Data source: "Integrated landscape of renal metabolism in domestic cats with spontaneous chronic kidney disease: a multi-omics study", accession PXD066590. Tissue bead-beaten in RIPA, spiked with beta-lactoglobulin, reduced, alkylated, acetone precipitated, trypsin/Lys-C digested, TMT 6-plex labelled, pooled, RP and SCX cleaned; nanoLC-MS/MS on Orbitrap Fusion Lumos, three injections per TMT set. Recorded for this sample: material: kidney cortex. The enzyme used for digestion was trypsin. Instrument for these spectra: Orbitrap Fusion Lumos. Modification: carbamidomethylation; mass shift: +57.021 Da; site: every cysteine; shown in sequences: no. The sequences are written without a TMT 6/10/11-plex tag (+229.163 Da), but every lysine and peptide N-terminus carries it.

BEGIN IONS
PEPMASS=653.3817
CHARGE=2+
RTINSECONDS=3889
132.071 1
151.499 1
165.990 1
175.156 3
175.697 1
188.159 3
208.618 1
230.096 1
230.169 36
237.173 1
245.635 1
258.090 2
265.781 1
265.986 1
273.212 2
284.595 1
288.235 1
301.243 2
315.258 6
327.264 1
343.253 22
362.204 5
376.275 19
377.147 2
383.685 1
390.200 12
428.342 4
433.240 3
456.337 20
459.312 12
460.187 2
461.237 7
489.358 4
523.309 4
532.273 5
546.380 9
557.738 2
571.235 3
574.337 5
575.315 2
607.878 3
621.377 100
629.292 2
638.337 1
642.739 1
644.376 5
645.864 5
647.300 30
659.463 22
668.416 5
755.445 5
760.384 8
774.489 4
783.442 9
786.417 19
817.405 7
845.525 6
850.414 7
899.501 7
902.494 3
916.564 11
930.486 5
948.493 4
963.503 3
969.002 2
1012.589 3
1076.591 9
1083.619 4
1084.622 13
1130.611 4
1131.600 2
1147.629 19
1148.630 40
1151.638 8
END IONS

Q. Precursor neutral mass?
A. 1304.749 Da, which is the difference m/z − 1.00728 multiplied by 2.

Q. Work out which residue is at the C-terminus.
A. That is lysine (K).

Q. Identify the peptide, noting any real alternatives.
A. CAADLGLK
Posterior probability: 99%

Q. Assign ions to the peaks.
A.
intact tag 230.17
a1 362.20
y1 376.28
b1 390.20
a2 433.24
b2 461.24
y2 489.36
b3 532.27
y3 546.38
b4-H2O 629.29
prec-H2O++ 644.38
b4 647.30
y4 659.46
b5 760.38
y5 774.49
b6 817.41
y6 845.53
a7 902.49
y7 916.56
b7 930.49

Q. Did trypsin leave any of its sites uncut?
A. Missed cleavages: none.

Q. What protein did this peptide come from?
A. Histidine triad nucleotide binding protein 1 (HINT1, A0ABI7YCM6), residues 101 to 108; number of other genes with the same peptide: 1.

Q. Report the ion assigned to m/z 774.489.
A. At m/z 774.489 the ion is y5, which denotes the last 5 residues (DLGLK), charge 1+.

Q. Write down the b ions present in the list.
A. b1, b2, b3, b4, b5, b6 and b7.